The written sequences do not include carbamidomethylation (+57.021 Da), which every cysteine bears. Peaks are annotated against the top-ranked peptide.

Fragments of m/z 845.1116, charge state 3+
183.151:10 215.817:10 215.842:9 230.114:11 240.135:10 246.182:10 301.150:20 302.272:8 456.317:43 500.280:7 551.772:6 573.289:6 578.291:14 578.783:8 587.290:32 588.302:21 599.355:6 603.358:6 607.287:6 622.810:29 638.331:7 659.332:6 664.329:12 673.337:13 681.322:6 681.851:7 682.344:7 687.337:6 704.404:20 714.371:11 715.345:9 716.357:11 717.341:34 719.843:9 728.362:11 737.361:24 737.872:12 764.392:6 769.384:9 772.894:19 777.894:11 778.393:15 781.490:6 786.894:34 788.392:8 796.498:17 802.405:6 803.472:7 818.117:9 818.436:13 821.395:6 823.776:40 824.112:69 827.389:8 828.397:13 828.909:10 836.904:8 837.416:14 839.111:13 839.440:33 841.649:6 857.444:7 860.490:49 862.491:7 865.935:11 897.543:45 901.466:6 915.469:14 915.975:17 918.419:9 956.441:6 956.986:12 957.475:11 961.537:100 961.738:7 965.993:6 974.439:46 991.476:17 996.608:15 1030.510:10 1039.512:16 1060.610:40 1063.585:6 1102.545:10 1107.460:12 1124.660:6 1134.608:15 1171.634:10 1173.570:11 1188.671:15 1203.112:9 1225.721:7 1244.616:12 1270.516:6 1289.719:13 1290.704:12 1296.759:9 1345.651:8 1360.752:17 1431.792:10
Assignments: {"246.182": "y2 +VK", "456.317": "y4 +PL", "603.358": "y5 +M[Oxidation]", "704.404": "y6 +T", "803.472": "y7 +V", "860.490": "y8 +G", "961.537": "y9 +T", "1060.610": "y10 +V", "1188.671": "y11 +Q", "1289.719": "y12 +T", "1360.752": "y13 +A", "1431.792": "y14 +A", "1203.112": "y23^2", "301.150": "b3 +KGD", "588.302": "b6 +SSL", "717.341": "b7 +E", "974.439": "b9 +EQ", "1102.545": "b10 +K", "551.772": "b10^2", "1173.570": "b11 +A", "587.290": "b11^2", "1244.616": "b12 +A", "622.810": "b12^2", "1345.651": "b13 +T", "673.337": "b13^2", "737.361": "b14^2 +Q", "786.894": "b15^2 +V", "837.416": "b16^2 +T", "865.935": "b17^2 +G", "915.469": "b18^2 +V", "965.993": "b19^2 +T", "1039.512": "b20^2 +M[Oxidation]", "796.498": "y8-CH4SO", "897.543": "y9-CH4SO", "996.608": "y10-CH4SO", "1171.634": "y11-NH3", "1225.721": "y12-CH4SO", "1296.759": "y13-CH4SO", "956.441": "b9-H2O", "578.291": "b11-H2O^2", "578.783": "b11-NH3^2", "664.329": "b13-H2O^2", "728.362": "b14-H2O^2", "777.894": "b15-H2O^2", "778.393": "b15-NH3^2", "828.909": "b16-NH3^2", "956.986": "b19-H2O^2", "957.475": "b19-NH3^2", "1030.510": "b20-H2O^2", "823.776": "precursor-CH4SO^3", "839.111": "precursor-H2O^3", "839.440": "precursor-NH3^3", "230.114": "internal TQ", "824.112": "precursor-CH4SO^3 isotope", "915.975": "b18^2 isotope"}
Rank 1: KGDSSLEEQKAATQVTGVTM[Oxidation]PLVK (high, 99%)
Modified residues: oxidation on M20; Molecular formula: C107H185N29O39S; Theoretical neutral mass: 2532.3105 Da; Mass error: +1.0 ppm; Share of listed intensity explained: 74%; Cleavages seen: 17 of 23; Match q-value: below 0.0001; From protein: 60S ribosomal protein L13 (Esi_0084_0036, D7G7K6); Position in protein: 135-158; Protein's organism: Ectocarpus siliculosus; Residues whose order the peaks leave open: G2-D3, S4-L6, E8-Q9, P21-L22, V23-K24

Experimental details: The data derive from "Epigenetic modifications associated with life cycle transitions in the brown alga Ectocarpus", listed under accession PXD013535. Source organism: Ectocarpus siliculosus. Conditions of this sample: strain: Ec32; material: histones from isolated nuclei; extract: acid-extracted histones, SDS-PAGE gel band, protease digest. enzyme=trypsin. Peptides were fragmented with HCD and the spectra were recorded on Q Exactive HF-X.